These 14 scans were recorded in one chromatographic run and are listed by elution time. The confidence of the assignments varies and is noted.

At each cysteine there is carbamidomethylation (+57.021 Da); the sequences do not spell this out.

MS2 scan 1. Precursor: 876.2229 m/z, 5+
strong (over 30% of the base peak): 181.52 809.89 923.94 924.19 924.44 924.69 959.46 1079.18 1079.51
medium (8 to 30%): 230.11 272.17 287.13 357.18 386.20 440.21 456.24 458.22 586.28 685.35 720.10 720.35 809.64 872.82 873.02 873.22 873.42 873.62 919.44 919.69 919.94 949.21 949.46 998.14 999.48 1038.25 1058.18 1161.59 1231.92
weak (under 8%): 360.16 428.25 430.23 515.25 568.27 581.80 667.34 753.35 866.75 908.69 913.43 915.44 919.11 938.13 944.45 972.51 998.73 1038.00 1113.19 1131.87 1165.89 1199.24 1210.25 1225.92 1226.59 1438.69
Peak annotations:
y10 1161.59
y25(2+) 1438.69
y25(3+) 959.46
y28(3+) +PFD 1079.18
y30(3+) +GT 1131.87
y32(3+) +TT 1199.24
b2 +TQ 230.11
b3 +G 287.13
b4 +V 386.20
b5 +E 515.25
b6 +A 586.28
b7 +V 685.35
b28(3+) 998.14
b6-H2O 568.27
b7-H2O 667.34
precursor-NH3(5+) 872.82
precursor-NH3(5+)+i 873.02
precursor-NH3(5+)+2i 873.22
precursor-NH3(5+)+3i 873.42
y28(3+)+i 1079.51
Proposed sequence: TQGVEAVPTTGTPFDPNIHDAIM[Oxidation]REPSNSHPDGTVLQEFR - 90%
Theoretical neutral mass: 4376.0768 Da
Mass error: +0.3 ppm
Bonds covered: 12 of 39
Order not fixed by the main ion series: T1-Q2, G11-T12, P13-D15, P16-N28, S29-H30, P31-R40

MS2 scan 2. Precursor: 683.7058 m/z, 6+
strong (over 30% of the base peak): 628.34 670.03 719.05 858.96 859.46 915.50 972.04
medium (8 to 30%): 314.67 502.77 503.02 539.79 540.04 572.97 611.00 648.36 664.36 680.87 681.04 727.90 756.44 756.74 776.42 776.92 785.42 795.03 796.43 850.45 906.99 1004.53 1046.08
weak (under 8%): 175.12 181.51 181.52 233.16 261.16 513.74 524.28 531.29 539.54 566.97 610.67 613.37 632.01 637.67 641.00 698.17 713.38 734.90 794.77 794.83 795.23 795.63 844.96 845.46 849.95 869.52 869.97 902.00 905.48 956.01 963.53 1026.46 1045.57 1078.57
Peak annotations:
y1 +R 175.12
y5 531.29
y6 +P 628.34
y6(2+) 314.67
y7 +K 756.44
y8 +L 869.52
y13(2+) 727.90
y14(2+) +H 796.43
y15(2+) +F 869.97
y16(2+) +A 905.48
y17(2+) +T 956.01
y17(3+) 637.67
y18(2+) +P 1004.53
y18(3+) 670.03
y19(3+) +F 719.05
y20(3+) +L 756.74
b6 613.37
b14(2+) 734.90
b15(2+) +T 785.42
b16(2+) +F 858.96
b16(3+) 572.97
b17(2+) +L 915.50
b17(3+) 610.67
b18(2+) +L 972.04
b18(3+) 648.36
b19(2+) +F 1045.57
b15-H2O(2+) 776.42
b16-H2O(2+) 849.95
b16-NH3(2+) 850.45
b17-NH3(2+) 906.99
b18-NH3(2+) 963.53
precursor-NH3(6+) 680.87
FL-CO internal 233.16
FL internal 261.16
b17(3+)+i 611.00
precursor-NH3(6+)+i 681.04
b15-H2O(2+)+i 776.92
b16(2+)+i 859.46
b19(2+)+i 1046.08
Proposed sequence: KGGIKEPTFRPEAGTFLLFPTAFHTDQQLLKPGVAER - 90%
Theoretical neutral mass: 4096.1898 Da
Mass error: +0.3 ppm
Bonds covered: 17 of 36
Order not fixed by the main ion series: K1-E6, P7-G14, T25-L29, G33-E36

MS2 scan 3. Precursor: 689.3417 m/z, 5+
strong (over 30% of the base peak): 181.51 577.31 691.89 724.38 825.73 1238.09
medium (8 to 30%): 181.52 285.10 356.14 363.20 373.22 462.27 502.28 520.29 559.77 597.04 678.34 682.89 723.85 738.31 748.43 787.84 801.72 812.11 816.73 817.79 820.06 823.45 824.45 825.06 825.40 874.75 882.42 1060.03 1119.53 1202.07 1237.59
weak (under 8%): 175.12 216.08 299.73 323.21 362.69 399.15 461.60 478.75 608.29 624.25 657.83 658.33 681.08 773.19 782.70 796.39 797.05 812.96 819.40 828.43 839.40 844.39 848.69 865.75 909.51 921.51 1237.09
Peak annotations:
y1 +R 175.12
y3 +PT 373.22
y4 +F 520.29
y5 +G 577.31
y6 +F 724.38
y6(2+) 362.69
y7 +V 823.45
b2 +M[Oxidation]H 285.10
b3 +A 356.14
b6 +PPK 678.34
b10(2+) 559.77
b11(2+) +P 608.29
b12(2+) +V 657.83
b23(2+) 1237.09
b23(3+) 825.06
y4-H2O 502.28
PPK internal 323.21
PDAD internal 399.15
b12(2+)+i 658.33
y7+i 824.45
b23(2+)+i 1237.59
b23(2+)+2i 1238.09
Proposed sequence: M[Oxidation]HAPPKPDDIPVMETSKLPDADAFVFGFPTR - 90%
Theoretical neutral mass: 3441.6737 Da
Mass error: -0.5 ppm
Bonds covered: 13 of 30
Order not fixed by the main ion series: M1-H2, P4-K6, P7-I10, M13-A23, P29-T30

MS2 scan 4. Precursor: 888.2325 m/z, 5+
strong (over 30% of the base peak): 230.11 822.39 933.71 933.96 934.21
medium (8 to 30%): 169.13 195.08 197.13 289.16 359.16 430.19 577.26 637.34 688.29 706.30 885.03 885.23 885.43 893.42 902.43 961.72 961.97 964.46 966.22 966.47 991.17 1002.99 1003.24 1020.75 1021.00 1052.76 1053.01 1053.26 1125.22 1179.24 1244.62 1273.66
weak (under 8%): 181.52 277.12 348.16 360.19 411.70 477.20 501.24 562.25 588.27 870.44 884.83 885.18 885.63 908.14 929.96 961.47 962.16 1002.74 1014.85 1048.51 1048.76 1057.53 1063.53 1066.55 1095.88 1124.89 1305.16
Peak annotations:
y2 +NR 289.16
y4 +PD 501.24
y5 +S 588.27
y7 +PH 822.39
y7(2+) 411.70
y8 +A 893.42
y9 +A 964.46
y10 +V 1063.53
y12 +PL 1273.66
y12(2+) 637.34
y25(3+) 962.16
y26(3+) +S 991.17
y27(3+) +A 1014.85
y29(3+) +GA 1057.53
y30(3+) +D 1095.88
y31(3+) +S 1124.89
y32(3+) +Y 1179.24
y34(3+) +PV 1244.62
b2 +TQ 230.11
b3 +E 359.16
b4 +A 430.19
b5 +F 577.26
b6 +E 706.30
b8 +PV 902.43
b6-H2O 688.29
precursor-NH3(5+) 884.83
EAF internal 348.16
PVY internal 360.19
EAFE internal 477.20
PVYSD internal 562.25
precursor-NH3(5+)+i 885.03
precursor-NH3(5+)+2i 885.23
precursor-NH3(5+)+3i 885.43
y31(3+)+i 1125.22
Proposed sequence: TQEAFEPVYSDGAASYIADYKWDVSKLEPLVAAPHSPDNR - 99%
Theoretical neutral mass: 4436.1237 Da
Mass error: +0.5 ppm
Bonds covered: 20 of 39
Order not fixed by the main ion series: T1-Q2, P7-V8, G12-A13, Y16-E28, P29-L30, P34-H35, P37-D38, N39-R40

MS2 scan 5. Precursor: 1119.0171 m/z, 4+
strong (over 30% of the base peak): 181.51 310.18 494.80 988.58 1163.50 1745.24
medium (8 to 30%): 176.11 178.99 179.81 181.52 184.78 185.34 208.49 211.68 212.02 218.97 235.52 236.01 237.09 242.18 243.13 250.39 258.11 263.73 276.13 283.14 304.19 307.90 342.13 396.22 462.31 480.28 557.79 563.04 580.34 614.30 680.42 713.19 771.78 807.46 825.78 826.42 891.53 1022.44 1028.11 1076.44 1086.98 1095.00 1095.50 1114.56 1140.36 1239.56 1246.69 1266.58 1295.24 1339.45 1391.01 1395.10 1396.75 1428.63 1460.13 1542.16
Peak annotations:
y2 +YK 310.18
y4 +AV 480.28
y8 891.53
y9 +P 988.58
y9(2+) 494.80
y18(2+) 1095.00
b2 +EI 243.13
PGQ internal 283.14
DPE internal 342.13
PGQL internal 396.22
PGQLLA internal 580.34
y18(2+)+i 1095.50
Proposed sequence: EIMKEKEPQPPNLDFEM[Oxidation]DPEDEEMYFQEPGQLLAVYK - 20% or EIM[Oxidation]KEKEPQPPNLDFEMDPEDEEMYFQEPGQLLAVYK - 20% or EIMKEKEPQPPNLDFEMDPEDEEM[Oxidation]YFQEPGQLLAVYK - 15%

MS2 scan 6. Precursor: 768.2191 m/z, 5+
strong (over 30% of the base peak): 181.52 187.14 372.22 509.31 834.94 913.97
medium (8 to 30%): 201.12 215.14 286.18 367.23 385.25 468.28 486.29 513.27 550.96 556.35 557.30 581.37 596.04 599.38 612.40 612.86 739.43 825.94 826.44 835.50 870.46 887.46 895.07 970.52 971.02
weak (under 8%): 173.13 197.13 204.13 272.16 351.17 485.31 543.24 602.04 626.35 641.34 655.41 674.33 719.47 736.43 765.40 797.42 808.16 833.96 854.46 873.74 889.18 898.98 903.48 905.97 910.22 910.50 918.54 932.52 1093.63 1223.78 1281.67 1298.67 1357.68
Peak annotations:
y2 +GK 204.13
y4 +PA 372.22
y5 +L 485.31
y6 +A 556.35
y7 +V 655.41
y16(2+) 834.94
y17(2+) +A 870.46
y18(2+) +S 913.97
y19(2+) +I 970.52
b2 +TI 215.14
b3 +A 286.18
b4 +V 385.25
b5 +T 486.29
b6 +L 599.38
y16-H2O(2+) 825.94
y26-NH3(2+) 1298.67
b2-H2O 197.13
b4-H2O 367.23
b5-H2O 468.28
b6-H2O 581.37
b11-H2O 1093.63
a2 187.14
VT-CO internal 173.13
VT internal 201.12
AVT internal 272.16
PVTSQ internal 513.27
PVTSQL internal 626.35
y16-H2O(2+)+i 826.44
y19(2+)+i 971.02
Proposed sequence: TIAVTLPVTSQLIDSTGTVISAPTQQQCASLVALPAGK - 90%
Theoretical neutral mass: 3836.0605 Da
Mass error: -0.4 ppm
Bonds covered: 14 of 37
Order not fixed by the main ion series: T1-I2, P7-V19, P23-L31, P35-A36, G37-K38

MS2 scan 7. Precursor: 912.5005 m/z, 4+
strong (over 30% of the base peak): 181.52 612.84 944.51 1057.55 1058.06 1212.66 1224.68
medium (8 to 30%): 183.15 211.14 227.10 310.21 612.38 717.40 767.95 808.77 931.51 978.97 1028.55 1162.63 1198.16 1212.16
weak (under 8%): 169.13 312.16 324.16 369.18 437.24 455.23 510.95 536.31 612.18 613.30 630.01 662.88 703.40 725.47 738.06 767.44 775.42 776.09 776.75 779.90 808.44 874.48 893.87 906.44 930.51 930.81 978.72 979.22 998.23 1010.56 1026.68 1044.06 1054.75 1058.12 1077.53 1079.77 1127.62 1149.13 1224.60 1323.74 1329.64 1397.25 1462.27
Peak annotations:
y5 612.38
y6 +L 725.47
y9 +DGM 1028.55
y10 +V 1127.62
y11 +P 1224.68
y11(2+) 612.84
y12 +V 1323.74
y14(2+) +PL 767.44
y18(2+) 1010.56
b12(2+) 717.40
b13(3+) +P 510.95
b16(2+) +PPY 944.51
b16(3+) 630.01
b18(2+) +PE 1057.55
b20(2+) +PL 1162.63
b20(3+) 775.42
b21(2+) +V 1212.16
b21(3+) 808.44
LP-CO internal 183.15
LP internal 211.14
PE internal 227.10
PLV internal 310.21
PVD internal 312.16
PEP internal 324.16
PVDG internal 369.18
PEPL internal 437.24
PPPY internal 455.23
PEPLV internal 536.31
PVDGML internal 613.30
b21(3+)+i 808.77
b18(2+)+i 1058.06
b21(2+)+i 1212.66
Proposed sequence: LRPPRLPAVCCIPPPYPEPLVPVDGMLPQVLR - 90%
Theoretical neutral mass: 3645.9714 Da
Mass error: +0.4 ppm
Bonds covered: 11 of 31
Order not fixed by the main ion series: L1-I12, P15-Y16, P17-E18, P19-L20, D24-M26, P28-R32

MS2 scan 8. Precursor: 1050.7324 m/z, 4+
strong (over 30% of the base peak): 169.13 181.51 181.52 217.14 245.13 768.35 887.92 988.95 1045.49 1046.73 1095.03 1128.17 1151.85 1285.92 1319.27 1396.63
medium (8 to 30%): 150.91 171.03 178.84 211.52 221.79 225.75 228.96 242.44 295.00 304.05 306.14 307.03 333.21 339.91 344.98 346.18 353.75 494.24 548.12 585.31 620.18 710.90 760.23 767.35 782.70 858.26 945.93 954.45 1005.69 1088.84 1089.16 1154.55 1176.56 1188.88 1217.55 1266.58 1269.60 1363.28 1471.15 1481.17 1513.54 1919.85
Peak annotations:
y7 954.45
y11 1396.63
y12(2+) +H 767.35
y15(2+) +GLA 887.92
y17(2+) +SD 988.95
y18(2+) +L 1045.49
y19(2+) +V 1095.03
y20(2+) +Y 1176.56
y21(2+) +W 1269.60
y25(2+) 1471.15
y28(3+) +SHV 1088.84
y32(3+) 1217.55
y33(3+) +F 1266.58
y35(3+) +TG 1319.27
b2 +LM 245.13
b3 +T 346.18
a2 217.14
TGF internal 306.14
Proposed sequence: LMTGFSLADSHVGADCWYVLSDGLAHDQQACVEFLMR - 90%
Theoretical neutral mass: 4198.9009 Da
Mass error: -0.1 ppm
Bonds covered: 15 of 36
Order not fixed by the main ion series: L1-M2, S6-D9, S10-V12, G13-C16, S21-D22, G23-A25, D27-A30, C31-R37

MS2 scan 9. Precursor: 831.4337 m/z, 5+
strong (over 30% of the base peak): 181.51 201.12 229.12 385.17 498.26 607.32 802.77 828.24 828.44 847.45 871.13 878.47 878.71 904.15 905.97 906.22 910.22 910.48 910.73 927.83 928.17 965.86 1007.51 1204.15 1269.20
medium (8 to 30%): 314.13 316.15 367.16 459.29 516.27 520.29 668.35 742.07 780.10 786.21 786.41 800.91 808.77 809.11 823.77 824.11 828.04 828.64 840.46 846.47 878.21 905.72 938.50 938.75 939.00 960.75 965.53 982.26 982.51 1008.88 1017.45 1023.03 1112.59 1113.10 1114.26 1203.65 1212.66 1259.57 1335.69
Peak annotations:
y4 459.29
y12 1335.69
y12(2+) 668.35
y23(3+) 823.77
y24(3+) +A 847.45
y25(3+) +A 871.13
y26(3+) +V 904.15
y27(3+) +A 927.83
y28(3+) +L 965.53
b2 +DL 229.12
b3 +S 316.15
b5 +SI 516.27
b10 1017.45
b12 +LE 1259.57
b4-H2O 385.17
b5-H2O 498.26
a2 201.12
y23(3+)+i 824.11
y27(3+)+i 928.17
y28(3+)+i 965.86
Proposed sequence: DLSSIQGNSDLELAVAAAQLLGHESAKVPDHDAIIDLQAK - 90%
Theoretical neutral mass: 4152.1339 Da
Mass error: -0.4 ppm
Bonds covered: 12 of 39
Order not fixed by the main ion series: D1-L2, S4-I5, Q6-D10, L11-E12, A18-V28, P29-D36, L37-K40

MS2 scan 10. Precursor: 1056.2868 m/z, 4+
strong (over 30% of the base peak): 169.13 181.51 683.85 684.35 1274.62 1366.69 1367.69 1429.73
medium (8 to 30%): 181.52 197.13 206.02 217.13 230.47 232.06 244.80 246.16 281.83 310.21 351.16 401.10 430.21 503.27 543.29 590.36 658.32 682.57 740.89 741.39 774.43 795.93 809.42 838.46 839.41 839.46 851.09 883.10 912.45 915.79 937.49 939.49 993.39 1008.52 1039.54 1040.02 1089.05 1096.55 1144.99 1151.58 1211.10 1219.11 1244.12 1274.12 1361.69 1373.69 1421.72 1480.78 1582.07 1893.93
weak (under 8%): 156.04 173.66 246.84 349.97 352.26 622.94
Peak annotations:
y2 +AR 246.16
y4 +AW 503.27
y7 +GTL 774.43
y8 +Y 937.49
y9 +A 1008.52
y12 +PFN 1366.69
y12(2+) 683.85
y15(2+) +PVL 838.46
b22(2+) 1274.12
PVL internal 310.21
PFNA internal 430.21
Proposed sequence: VQGDKEPIYDFTLEDLGRVNEQPVLPFNAYGTLAWAR - 60%

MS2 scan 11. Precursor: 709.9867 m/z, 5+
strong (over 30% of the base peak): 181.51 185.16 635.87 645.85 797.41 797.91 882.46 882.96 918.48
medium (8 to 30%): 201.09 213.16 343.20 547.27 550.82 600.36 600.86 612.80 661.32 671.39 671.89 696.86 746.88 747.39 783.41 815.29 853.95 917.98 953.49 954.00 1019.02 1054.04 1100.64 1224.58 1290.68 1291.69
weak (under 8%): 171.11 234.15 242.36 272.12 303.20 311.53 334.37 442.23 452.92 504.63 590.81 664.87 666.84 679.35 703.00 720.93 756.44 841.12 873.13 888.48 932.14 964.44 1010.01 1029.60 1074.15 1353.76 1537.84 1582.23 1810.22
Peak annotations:
y3 +GVK 303.20
y11 1290.68
y11(2+) 645.85
y13(2+) +AM 746.88
y14(2+) +T 797.41
y15(2+) +I 853.95
y16(2+) +G 882.46
y17(2+) +A 917.98
y18(2+) +A 953.49
b2 +VI 213.16
b9 1029.60
b10 +A 1100.64
b10(2+) 550.82
b11(2+) +V 600.36
b12(2+) +A 635.87
b13(2+) +A 671.39
b14(2+) +V 720.93
b15(2+) +A 756.44
a2 185.16
AEA internal 272.12
KVD internal 343.20
b11(2+)+i 600.86
b13(2+)+i 671.89
y13(2+)+i 747.39
y14(2+)+i 797.91
y16(2+)+i 882.96
y17(2+)+i 918.48
y18(2+)+i 954.00
y11+i 1291.69
Proposed sequence: VIFLKVDVDAVAAVAEAAGITAMPTFHVYKDGVK - 90%
Theoretical neutral mass: 3544.9004 Da
Mass error: -0.9 ppm
Bonds covered: 16 of 33
Order not fixed by the main ion series: V1-I2, F3-D9, A22-M23, P24-D31, G32-K34

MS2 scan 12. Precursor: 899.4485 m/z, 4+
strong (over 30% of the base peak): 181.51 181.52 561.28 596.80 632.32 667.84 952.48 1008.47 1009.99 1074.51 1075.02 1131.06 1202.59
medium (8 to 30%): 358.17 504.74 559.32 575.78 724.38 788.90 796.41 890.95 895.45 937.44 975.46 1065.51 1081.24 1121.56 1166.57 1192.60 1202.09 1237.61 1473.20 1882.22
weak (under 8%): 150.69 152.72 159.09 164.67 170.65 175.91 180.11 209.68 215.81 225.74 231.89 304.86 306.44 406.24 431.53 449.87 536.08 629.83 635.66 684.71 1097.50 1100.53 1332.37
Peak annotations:
y5 559.32
y18(2+) 952.48
y19(2+) +D 1009.99
y20(2+) +E 1074.51
y21(2+) +L 1131.06
y22(2+) +A 1166.57
y23(2+) +A 1202.09
y24(2+) +A 1237.61
b9 937.44
b10 +A 1008.47
b10(2+) 504.74
b11 +L 1121.56
b11(2+) 561.28
b12 +A 1192.60
b12(2+) 596.80
b13(2+) +A 632.32
b14(2+) +A 667.84
b15(2+) +L 724.38
b16(2+) +E 788.90
y20-H2O(2+) 1065.51
y20(2+)+i 1075.02
y23(2+)+i 1202.59
Proposed sequence: DLAQHSGLDALAAALEDPSEGVRDEAYGALIEAAR - 90%
Theoretical neutral mass: 3593.7598 Da
Mass error: +1.4 ppm
Bonds covered: 10 of 34
Order not fixed by the main ion series: D1-D9, P18-L30, I31-R35

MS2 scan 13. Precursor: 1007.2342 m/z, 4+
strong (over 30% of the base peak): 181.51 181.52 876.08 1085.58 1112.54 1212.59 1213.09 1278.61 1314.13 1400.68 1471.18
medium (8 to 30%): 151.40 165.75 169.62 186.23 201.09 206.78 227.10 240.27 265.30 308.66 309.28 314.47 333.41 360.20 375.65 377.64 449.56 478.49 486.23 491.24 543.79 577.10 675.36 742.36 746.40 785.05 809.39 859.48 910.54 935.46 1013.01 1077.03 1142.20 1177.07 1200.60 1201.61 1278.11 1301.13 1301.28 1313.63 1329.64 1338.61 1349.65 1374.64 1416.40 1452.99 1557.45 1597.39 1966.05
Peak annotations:
y3 +ANR 360.20
y4 +M 491.24
y6 +AL 675.36
y7 +A 746.40
y8 +L 859.48
y10 +PE 1085.58
y11 +D 1200.60
y12 +E 1329.64
y13 +A 1400.68
b2 +AE 201.09
b4 +RE 486.23
b12 1112.54
b15(2+) +ELE 742.36
b21(2+) 1077.03
b23(2+) +AE 1177.07
b23(3+) 785.05
b24(2+) +A 1212.59
b25(2+) +M 1278.11
b26(2+) +A 1313.63
b26(3+) 876.08
b29(2+) +AED 1471.18
PE internal 227.10
y11+i 1201.61
b24(2+)+i 1213.09
b25(2+)+i 1278.61
b26(2+)+i 1314.13
Proposed sequence: AEREAAEAAAAAELEAELAREAEAMAAEDPELAALMANR - 90%
Theoretical neutral mass: 4024.9106 Da
Mass error: -0.7 ppm
Bonds covered: 17 of 38
Order not fixed by the main ion series: A1-E2, R3-E4, A5-A12, E13-E15, A16-E21, A22-E23, P30-E31, A34-L35, A37-R39

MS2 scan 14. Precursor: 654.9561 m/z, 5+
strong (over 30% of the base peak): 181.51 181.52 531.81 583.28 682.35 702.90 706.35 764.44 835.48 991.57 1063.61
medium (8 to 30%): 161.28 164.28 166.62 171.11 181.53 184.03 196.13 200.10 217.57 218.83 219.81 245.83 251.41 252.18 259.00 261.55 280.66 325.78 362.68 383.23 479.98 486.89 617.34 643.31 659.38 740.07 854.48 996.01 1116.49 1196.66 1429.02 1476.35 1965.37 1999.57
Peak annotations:
y6 764.44
y7 +A 835.48
y9 +GV 991.57
y10(2+) +A 531.81
y13(2+) +ALA 659.38
y14(2+) +S 702.90
b2 +GL 171.11
AAG internal 200.10
PSQQAA internal 583.28
Proposed sequence: GLGALGELLTEPSQQAAVMSALAAGVAPLELHR - 60%

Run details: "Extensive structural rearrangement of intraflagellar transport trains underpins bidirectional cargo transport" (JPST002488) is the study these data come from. Origin (species): Chlamydomonas reinhardtii. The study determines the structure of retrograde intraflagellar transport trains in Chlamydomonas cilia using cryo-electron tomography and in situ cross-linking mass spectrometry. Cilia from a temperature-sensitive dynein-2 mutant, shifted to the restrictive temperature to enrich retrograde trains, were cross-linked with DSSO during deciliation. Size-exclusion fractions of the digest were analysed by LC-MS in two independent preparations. The sample: strain: CC-4422 (dhc1b-3, mt+); genotype: dhc1b-3 temperature-sensitive dynein-2 heavy chain mutant; material: cilia; treatment: 34 °C for 10 hours, in situ DSSO cross-linking; medium: Tris-acetate-phosphate (TAP); extract: DSSO cross-linked peptides, size exclusion chromatography fraction; fraction: SEC B2. Enzyme: trypsin. The mass spectrometer was Orbitrap Eclipse.